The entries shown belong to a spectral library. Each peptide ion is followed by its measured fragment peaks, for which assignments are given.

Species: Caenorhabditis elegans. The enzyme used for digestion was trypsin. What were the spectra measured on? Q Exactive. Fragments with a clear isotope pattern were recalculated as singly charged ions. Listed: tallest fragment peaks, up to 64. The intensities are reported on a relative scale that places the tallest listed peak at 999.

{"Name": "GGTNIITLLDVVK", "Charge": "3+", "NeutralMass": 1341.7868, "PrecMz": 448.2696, "m_z": [147.113,149.023,149.044,151.041,158.916,167.034,167.055,168.055,169.052,170.092,171.149,183.113,187.107,187.144,198.087,199.180,200.139,208.118,215.103,215.138,216.097,223.063,228.134,229.118,246.181,284.133,310.213,312.128,320.174,328.185,330.141,342.202,344.015,349.164,360.029,361.026,362.025,395.169,397.219,398.202,408.187,415.229,425.210,426.196,432.087,441.268,443.222,452.470,460.276,461.543,511.288,524.310,526.261,538.290,542.318,573.360,621.336,623.375,639.344,657.357,686.444,784.778,787.491,994.614], "i": [185,601,34,21,17,78,58,22,34,15,14,31,89,349,125,57,115,33,99,166,173,23,40,49,261,35,31,234,46,260,174,122,96,115,249,440,999,630,110,148,149,228,179,285,103,20,370,15,354,15,31,23,36,42,93,645,20,19,64,26,293,15,903,15], "ion": ["y1","","","","","","","","","","","","int(DV-CO)","int(IT-CO)","b3-H2O","","int(NI-CO)","","int(DV)","int(IT)","b3","","int(NI)","int(LD)","y2","","","b4-H2O","","int(LDV)","b4","int(LLD)","","","","","","","","","","a5","b5-H2O","b5-NH3","","int(LLDV)","b5","","y4","","","","","","","y5","","","b7-H2O","b7","y6","","y7",""]}
Certainty: 0.99

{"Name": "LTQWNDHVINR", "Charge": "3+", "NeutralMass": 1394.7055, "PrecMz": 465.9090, "m_z": [141.066,142.123,147.113,152.057,152.107,153.040,159.076,159.092,169.134,170.059,173.092,175.119,187.071,187.144,197.129,200.139,201.124,212.102,215.139,223.107,230.113,260.196,270.123,284.099,287.150,289.162,312.047,320.192,330.061,345.192,373.283,385.214,402.245,426.260,434.224,434.773,485.280,501.316,526.206,544.391,573.774,574.269,580.260,591.293,604.298,636.246,638.375,646.811,673.436,679.332,717.383,744.467,753.400,763.311,814.402,850.416,867.438,992.502,1036.498,1053.522,1164.558,1229.584,1264.620,1282.629], "i": [109,205,146,999,91,57,148,170,23,18,29,137,177,388,62,87,37,29,153,21,159,36,32,20,39,150,28,20,65,16,24,19,314,28,111,427,21,218,17,51,19,63,71,74,24,38,279,21,19,17,29,95,106,21,16,22,230,16,205,596,830,83,73,156], "ion": ["","","","","","","","W immonium","","","","y1","","a2","b2-H2O","","","int(TQ-H2O)","b2","","int(TQ)","","","","","y2","","","","","","","y3","","y7++","","","y4","","","","","","y9++","","","y5","","","","","","y6","","","y7-NH3","y7","","y8-NH3","y8","y9-NH3","","y10-H2O","y10"]}
Certainty: 0.99